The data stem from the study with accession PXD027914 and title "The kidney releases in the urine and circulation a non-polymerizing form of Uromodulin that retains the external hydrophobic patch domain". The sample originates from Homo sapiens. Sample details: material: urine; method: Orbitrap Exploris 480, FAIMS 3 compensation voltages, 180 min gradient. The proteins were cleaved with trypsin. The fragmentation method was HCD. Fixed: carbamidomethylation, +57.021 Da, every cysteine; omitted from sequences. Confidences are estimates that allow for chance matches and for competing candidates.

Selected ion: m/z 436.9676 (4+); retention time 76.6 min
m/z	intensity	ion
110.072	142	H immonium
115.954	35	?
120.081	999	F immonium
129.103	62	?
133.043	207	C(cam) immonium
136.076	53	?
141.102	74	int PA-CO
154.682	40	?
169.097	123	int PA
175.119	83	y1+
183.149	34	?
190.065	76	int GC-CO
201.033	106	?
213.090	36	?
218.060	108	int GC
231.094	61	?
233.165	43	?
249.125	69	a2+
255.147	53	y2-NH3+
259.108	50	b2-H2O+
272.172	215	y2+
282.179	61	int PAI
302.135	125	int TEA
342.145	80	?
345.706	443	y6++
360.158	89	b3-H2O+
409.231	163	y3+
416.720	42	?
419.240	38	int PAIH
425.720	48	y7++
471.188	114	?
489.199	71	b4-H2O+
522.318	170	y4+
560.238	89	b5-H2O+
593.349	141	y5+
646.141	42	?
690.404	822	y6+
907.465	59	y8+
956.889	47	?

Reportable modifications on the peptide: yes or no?
No, none.

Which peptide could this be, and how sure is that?
EFTEAFLGCPAIHPR, probability 99%

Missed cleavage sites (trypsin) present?
None present.

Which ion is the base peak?
The m/z 120.081 peak is F immonium, meaning the immonium ion of phenylalanine.